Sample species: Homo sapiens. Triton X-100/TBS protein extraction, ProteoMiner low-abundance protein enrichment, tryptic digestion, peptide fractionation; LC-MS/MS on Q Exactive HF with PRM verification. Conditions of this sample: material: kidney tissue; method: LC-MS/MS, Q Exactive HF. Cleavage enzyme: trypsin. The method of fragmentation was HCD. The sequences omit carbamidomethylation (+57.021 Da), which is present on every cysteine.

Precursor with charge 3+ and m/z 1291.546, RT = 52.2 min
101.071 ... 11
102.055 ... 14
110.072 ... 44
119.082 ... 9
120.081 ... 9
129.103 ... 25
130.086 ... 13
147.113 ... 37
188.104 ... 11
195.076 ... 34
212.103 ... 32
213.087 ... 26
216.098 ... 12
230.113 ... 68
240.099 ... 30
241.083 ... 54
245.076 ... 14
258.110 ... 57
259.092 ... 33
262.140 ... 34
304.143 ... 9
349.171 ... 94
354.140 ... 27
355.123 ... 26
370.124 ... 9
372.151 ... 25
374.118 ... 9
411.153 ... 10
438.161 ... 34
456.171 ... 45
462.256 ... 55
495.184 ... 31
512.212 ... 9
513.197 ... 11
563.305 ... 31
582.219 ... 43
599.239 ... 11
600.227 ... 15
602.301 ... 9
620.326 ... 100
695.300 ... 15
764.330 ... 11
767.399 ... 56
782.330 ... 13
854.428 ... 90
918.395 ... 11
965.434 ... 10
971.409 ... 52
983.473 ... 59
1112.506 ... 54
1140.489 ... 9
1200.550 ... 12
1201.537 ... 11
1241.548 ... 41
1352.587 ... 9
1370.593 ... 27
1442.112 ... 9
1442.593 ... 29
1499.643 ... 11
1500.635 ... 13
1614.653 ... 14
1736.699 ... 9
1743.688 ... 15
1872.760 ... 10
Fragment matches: 147.113 = y1 | 262.140 = y2 | 349.171 = y3 | 462.256 = y4 | 563.305 = y5 | 620.326 = y6 | 767.399 = y7 | 854.428 = y8 | 983.473 = y9 | 1112.506 = y10 | 1241.548 = y11 | 1370.593 = y12 | 1499.643 = y13 | 1614.653 = y14 | 1743.688 = y15 | 1872.760 = y16 | 1442.112 = y26^2 | 258.110 = b2 | 372.151 = b3 | 129.103 = y1-18 | 130.086 = y1-17 | 1352.587 = y12-18 | 240.099 = b2-18 | 241.083 = b2-17 | 354.140 = b3-18 | 355.123 = b3-17 | 456.171 = b4-17 | 512.212 = b5-18 | 513.197 = b5-17 | 599.239 = b6-18 | 600.227 = b6-17 | 971.409 = b10-18 | 101.071 = a1 | 230.113 = a2 | 188.104 = internal NT-28 | 213.087 = internal DP | 216.098 = internal NT | 245.076 = internal ED | 259.092 = internal EE | 374.118 = internal EED | 102.055 = imm(E) | 110.072 = imm(H) | 120.081 = imm(F) | 1500.635 = y13 13C
Sequence: QENTGSLGSDPSHSNSTATQEEDEEEEESFGTLSDK isolated at M+1 (80%) or QENTGSLGSDPSHSN[Deamidated]STATQEEDEEEEESFGTLSDK (5%) or something unlisted (15%)
Protein's organism: Homo sapiens